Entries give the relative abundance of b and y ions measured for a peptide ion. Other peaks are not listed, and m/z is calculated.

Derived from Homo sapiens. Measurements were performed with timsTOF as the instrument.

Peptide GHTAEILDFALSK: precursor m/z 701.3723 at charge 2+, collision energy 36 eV
195.088 Th, 98 (b2)
234.145 Th, 36 (y2)
296.135 Th, 67 (b3)
347.229 Th, 93 (y3)
367.172 Th, 75 (b4)
418.266 Th, 54 (y4)
496.215 Th, 100 (b5)
565.334 Th, 51 (y5)
609.299 Th, 88 (b6)
680.361 Th, 43 (y6)
722.383 Th, 32 (b7)
793.445 Th, 17 (y7)
837.410 Th, 34 (b8)
906.529 Th, 73 (y8)
984.479 Th, 60 (b9)
1035.572 Th, 59 (y9)
1055.516 Th, 80 (b10)
1106.609 Th, 63 (y10)
1168.600 Th, 28 (b11)
1207.657 Th, 33 (y11)
1255.632 Th, 18 (b12)

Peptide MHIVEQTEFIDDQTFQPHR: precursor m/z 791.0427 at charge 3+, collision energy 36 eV
269.107 Th, 44 (b2)
382.191 Th, 23 (b3)
409.231 Th, 100 (y3)
481.259 Th, 19 (b4)
537.289 Th, 25 (y4)
684.358 Th, 44 (y5)
738.360 Th, 30 (b6)
785.405 Th, 32 (y6)
839.408 Th, 13 (b7)
913.464 Th, 30 (y7)
968.451 Th, 26 (b8)
981.949 Th, 41 (b16^2)
1028.491 Th, 28 (y8)
1052.011 Th, 63 (y17^2)
1143.518 Th, 29 (y9)
1228.603 Th, 35 (b10)
1403.670 Th, 38 (y11)

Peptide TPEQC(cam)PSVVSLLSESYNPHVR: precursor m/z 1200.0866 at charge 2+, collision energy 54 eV
508.299 Th, 45 (y4)
616.240 Th, 78 (b5)
622.342 Th, 8 (y5)
785.405 Th, 18 (y6)
872.437 Th, 19 (y7)
899.393 Th, 42 (b8)
998.461 Th, 73 (b9)
1088.512 Th, 37 (y9)
1201.596 Th, 100 (y10)
1401.712 Th, 8 (y12)
1500.781 Th, 14 (y13)